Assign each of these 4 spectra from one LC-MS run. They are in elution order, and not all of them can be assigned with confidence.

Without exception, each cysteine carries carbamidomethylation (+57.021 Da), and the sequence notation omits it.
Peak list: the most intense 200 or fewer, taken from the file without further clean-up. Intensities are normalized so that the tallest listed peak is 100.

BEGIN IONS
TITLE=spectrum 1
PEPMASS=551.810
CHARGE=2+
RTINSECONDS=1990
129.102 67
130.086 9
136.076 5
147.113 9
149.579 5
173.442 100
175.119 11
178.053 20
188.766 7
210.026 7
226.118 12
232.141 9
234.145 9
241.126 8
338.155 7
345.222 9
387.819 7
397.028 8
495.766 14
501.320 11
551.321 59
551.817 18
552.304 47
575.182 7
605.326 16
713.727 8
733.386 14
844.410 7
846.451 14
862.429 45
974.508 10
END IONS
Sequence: KQLQELESK, 90%
Molecular formula: C47H83N13O17
Protein: Kinesin-like protein KIF27 (Kif27, Q7M6Z4)
Fragment ions:
* 129.102 = y1-18
* 130.086 = y1-17
* 147.113 = y1
* 234.145 = y2
* 733.386 = y6
* 846.451 = y7
* 974.508 = y8

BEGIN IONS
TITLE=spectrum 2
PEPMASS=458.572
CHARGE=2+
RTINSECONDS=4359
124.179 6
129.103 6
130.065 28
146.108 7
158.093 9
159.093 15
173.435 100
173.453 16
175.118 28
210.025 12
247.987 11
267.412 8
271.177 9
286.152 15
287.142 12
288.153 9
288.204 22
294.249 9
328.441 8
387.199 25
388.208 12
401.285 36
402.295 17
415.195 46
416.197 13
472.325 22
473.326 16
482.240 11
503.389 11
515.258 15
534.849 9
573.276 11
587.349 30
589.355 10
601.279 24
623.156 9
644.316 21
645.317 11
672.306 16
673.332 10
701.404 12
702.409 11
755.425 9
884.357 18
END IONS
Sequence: no reliable match
Seems to contain ions of: REEWANDALLR (3+, m/z 458.24): y1 175.118, b2 286.152, y2 288.204, y3 401.285, b3 415.195, y4 472.325, y5 587.349, b5 672.306

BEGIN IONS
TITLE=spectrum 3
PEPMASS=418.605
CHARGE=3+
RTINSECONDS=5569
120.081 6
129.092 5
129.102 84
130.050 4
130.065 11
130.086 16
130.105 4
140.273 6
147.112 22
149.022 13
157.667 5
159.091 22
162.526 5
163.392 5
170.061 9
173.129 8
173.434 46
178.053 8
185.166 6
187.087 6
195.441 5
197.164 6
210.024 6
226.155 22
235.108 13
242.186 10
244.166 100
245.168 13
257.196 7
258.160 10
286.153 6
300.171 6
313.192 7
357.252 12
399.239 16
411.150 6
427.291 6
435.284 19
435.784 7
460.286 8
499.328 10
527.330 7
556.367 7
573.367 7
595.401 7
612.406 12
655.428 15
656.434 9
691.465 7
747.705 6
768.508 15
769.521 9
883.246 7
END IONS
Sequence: (ac)-SIKKLWVIPK, 90%
Molecular formula: C62H104N14O13
Fragment ions:
* 129.102 = y1-18
* 130.050 = b1
* 130.086 = y1-17
* 147.112 = y1
* 159.091 = W immonium
* 226.155 = y2-18
* 244.166 = y2
* 245.168 = y2 M+1
* 313.192 = y5-17(2+)
* 357.252 = y3
* 399.239 = int. LWV
* 499.328 = b4
* 527.330 = int. KLWV
* 612.406 = b5

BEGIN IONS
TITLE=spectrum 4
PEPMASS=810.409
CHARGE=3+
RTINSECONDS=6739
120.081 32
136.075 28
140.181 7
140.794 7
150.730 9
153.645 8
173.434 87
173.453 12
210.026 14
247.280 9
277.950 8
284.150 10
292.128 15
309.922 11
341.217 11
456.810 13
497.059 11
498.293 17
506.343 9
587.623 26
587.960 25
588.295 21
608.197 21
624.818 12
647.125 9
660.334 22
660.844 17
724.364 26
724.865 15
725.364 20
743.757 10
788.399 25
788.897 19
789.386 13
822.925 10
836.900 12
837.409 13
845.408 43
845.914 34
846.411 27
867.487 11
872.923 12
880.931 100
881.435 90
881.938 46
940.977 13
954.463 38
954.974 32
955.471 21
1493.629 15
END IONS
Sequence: unknown

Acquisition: Organism: Mus musculus. Testis lysate IP with SLX/SLXL1 antibody on protein A Dynabeads, on-bead trypsin digestion, C18 desalting, nano LC (C18 50 cm, 180 min gradient), Orbitrap Fusion, data-dependent CID. Sample details: material: testis lysate; treatment: SLX/SLXL1 antibody immunoprecipitation. The protease used was trypsin. For these spectra the fragmentation method was HCD.